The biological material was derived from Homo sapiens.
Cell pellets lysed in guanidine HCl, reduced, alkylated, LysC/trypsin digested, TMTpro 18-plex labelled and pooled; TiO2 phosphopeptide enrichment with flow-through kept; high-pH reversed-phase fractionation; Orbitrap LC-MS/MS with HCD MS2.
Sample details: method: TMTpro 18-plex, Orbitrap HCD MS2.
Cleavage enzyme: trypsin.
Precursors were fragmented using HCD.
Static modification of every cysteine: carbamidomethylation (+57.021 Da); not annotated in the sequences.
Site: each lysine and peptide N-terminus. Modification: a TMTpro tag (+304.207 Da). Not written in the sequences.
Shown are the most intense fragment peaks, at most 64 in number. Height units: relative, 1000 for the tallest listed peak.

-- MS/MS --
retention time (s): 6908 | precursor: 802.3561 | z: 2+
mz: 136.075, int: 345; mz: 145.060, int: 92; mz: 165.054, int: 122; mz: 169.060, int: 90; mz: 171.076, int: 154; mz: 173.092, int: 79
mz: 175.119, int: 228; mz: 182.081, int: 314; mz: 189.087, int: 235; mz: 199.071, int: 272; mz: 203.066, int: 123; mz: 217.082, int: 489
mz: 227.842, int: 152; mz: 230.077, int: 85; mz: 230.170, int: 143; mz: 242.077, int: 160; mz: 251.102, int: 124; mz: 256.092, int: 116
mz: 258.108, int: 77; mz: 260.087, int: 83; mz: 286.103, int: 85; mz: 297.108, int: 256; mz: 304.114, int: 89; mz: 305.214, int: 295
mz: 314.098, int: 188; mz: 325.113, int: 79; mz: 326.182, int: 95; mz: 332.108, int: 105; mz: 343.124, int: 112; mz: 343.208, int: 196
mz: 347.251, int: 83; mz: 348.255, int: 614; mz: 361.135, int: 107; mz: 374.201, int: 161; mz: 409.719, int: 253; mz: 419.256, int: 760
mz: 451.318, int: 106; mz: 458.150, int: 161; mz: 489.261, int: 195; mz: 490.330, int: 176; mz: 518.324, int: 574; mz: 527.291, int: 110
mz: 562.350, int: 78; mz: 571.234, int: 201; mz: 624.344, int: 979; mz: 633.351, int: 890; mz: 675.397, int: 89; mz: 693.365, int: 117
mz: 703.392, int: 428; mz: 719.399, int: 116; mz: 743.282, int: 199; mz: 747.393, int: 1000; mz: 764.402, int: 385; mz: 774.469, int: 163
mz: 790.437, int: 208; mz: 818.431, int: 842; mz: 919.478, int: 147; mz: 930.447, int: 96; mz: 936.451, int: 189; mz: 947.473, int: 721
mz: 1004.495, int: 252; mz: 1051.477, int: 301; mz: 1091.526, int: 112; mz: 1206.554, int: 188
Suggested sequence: NVDNAEGSDTDY
Match confidence: very strong
Mods: only the fixed ones | Error: +0.4 ppm | Matched intensity: 59% | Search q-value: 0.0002 | From protein: Probable E3 ubiquitin-protein ligase HERC1 (HERC1, Q15751) | Taxon: Homo sapiens | Neutral mass: 1602.698 Da
Peaks accounted for: 136.075 is imm Y; 145.060 is int. GS; 182.081 is y1; 189.087 is int. DT-CO; 199.071 is int. DT-H2O; 203.066 is int. SD; 217.082 is int. DT; 230.077 is int. DN; 242.077 is int. GSD-H2O; 258.108 is int. AEG; 260.087 is int. GSD; 286.103 is int. SDT-H2O; 297.108 is y2; 304.114 is int. SDT; 305.214 is tag ion; 314.098 is int. DTD-H2O; 332.108 is int. DTD; 361.135 is int. GSDT; 419.256 is b1; 490.330 is a2; 518.324 is b2; 633.351 is b3; 719.399 is a4; 747.393 is b4; 790.437 is a5; 818.431 is b5; 919.478 is a6; 930.447 is b6-NH3; 947.473 is b6; 1004.495 is b7; 1091.526 is b8; 1206.554 is b9